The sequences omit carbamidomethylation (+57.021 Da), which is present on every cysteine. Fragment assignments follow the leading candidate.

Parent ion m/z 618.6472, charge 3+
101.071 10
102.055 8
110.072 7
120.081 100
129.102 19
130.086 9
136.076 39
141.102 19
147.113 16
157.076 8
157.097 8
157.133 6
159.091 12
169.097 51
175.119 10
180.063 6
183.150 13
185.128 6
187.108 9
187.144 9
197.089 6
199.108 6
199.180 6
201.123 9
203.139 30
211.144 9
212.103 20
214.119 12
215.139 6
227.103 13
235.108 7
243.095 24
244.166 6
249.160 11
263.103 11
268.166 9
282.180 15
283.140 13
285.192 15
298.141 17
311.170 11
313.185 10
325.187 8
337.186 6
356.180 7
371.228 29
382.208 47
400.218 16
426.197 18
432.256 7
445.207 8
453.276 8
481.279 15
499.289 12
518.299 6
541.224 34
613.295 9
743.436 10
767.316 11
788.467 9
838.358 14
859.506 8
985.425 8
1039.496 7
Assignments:
y(2)	203.139
y(4)	371.228
y(5)	518.299
b(2)	157.097
b(3)	214.119
b(4)	313.185
b(5)	400.218
b(6)	499.289
b(11)	1039.496
y(2)-H2O	185.128
b(5)-H2O	382.208
b(6)-H2O	481.279
a(2)	129.102
a(4)	285.192
int(PAL)	282.180
int(PEA)	298.141
int(VPN)	311.170
int(PNVD)	426.197
int(PEAF)	445.207
int(PNVDD)	541.224
int(PEAFPA)	613.295
imm. E	102.055
imm. F	120.081
Potential peptides:
1. VGGVSVPNVDDPEAFPALA [99%]
Mods: none; Monoisotopic mass: 1852.9207 Da; Precursor mass error: -0.5 ppm; Explained intensity: 49%; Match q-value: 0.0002; Organism: Danio rerio; Observed mass: 1852.920 Da

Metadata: Sample species: Danio rerio. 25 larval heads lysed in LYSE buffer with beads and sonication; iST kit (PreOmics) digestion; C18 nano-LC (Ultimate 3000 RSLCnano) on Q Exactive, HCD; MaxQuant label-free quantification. The sample: material: larval heads. Enzyme: trypsin. Which instrument? Q Exactive. Fragment peaks have been charge-reduced to 1+ wherever their charge could be determined.